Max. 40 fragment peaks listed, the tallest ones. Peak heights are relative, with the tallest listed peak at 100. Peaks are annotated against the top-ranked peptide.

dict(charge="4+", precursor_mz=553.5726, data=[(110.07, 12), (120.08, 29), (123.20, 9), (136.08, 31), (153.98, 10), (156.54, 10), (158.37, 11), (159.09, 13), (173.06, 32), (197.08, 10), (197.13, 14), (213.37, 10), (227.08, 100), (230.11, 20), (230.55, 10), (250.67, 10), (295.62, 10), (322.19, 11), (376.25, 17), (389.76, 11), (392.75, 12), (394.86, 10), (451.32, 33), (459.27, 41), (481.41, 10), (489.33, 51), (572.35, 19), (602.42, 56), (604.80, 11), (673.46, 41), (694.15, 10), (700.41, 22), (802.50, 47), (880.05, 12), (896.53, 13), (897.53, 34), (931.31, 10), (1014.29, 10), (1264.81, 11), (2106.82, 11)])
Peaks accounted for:
459.27 → y5
572.35 → y6
700.41 → y7
896.53 → y9
376.25 → b1
489.33 → b2
602.42 → b3
673.46 → b4
802.50 → b5
Call: [TMTpro]-AILAEVGDEIPVQLGGGIR (prob. 99%)
PTMs: a TMTpro tag on the N-terminus; Mass error: +0.8 ppm; Share of listed intensity explained: 36%; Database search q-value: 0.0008; Order not fixed by the main ion series: V6-I10, P11-V12, G15-R19

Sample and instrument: Digestion: trypsin. The instrument was Orbitrap Exploris 480. Charge deconvolution was applied to those fragments whose charge was readable.